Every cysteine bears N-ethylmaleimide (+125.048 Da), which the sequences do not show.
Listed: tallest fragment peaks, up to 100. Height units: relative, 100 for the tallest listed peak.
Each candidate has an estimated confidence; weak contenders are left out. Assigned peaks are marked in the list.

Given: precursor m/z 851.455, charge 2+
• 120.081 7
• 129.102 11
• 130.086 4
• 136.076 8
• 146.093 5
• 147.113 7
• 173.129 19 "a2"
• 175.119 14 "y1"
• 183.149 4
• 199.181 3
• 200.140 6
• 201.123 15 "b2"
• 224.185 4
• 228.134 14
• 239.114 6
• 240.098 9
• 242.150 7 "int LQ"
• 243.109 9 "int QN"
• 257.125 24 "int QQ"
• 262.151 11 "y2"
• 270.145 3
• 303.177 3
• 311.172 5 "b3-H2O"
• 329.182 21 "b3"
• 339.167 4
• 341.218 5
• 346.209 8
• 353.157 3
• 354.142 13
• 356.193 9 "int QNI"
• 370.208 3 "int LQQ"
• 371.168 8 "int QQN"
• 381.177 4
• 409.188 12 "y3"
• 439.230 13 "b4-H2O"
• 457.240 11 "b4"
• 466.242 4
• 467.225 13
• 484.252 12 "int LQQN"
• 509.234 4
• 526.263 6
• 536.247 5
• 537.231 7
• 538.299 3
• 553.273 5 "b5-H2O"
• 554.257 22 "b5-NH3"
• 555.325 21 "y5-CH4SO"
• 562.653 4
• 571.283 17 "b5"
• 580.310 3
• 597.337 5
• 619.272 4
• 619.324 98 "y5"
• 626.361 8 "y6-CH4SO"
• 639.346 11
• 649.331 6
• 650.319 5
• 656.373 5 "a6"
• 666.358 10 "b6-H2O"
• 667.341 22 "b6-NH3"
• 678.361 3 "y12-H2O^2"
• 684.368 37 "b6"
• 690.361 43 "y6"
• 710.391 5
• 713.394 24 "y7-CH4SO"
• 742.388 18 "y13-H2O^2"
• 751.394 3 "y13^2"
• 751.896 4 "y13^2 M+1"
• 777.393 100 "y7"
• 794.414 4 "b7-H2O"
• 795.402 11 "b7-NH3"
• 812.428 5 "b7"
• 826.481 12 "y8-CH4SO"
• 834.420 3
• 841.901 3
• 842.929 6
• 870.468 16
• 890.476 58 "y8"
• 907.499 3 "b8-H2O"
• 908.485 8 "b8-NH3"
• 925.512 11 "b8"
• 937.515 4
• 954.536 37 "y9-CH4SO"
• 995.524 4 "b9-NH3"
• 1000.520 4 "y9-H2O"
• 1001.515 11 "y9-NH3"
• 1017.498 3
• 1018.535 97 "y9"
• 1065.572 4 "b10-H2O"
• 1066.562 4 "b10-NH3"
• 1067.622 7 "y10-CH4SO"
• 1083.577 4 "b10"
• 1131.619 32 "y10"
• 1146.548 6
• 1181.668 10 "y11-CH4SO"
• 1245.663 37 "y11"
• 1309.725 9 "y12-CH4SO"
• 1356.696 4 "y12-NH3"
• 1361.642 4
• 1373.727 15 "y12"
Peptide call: SLQQNIQLSAPIM[Oxidation]SR
Probability: 0.99
Chemical formula: C71H124N22O24S; Theoretical neutral mass: 1700.8880 Da; Matched intensity: 80%; Protein match: DNA replication licensing factor Mcm6 (Mcm6, Q9V461); Residues: 507-521; Organism: Drosophila melanogaster; Measured neutral mass: 1700.895 Da
Apparently also in the isolation window: LNLSQEM[Oxidation]PEELVQR (2+), giving b2 228.13, y2 303.18, b3 341.22, y7 870.47, y8 1017.50, y9 1146.55, y11 1361.64

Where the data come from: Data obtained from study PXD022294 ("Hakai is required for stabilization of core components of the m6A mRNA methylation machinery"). Sample organism: Drosophila melanogaster. Sample conditions: strain: S2R+; material: cells; genotype: control knockdown (lacZ dsRNA). Proteolysis: trypsin. The spectra come from Q Exactive Plus, and fragmentation was by HCD.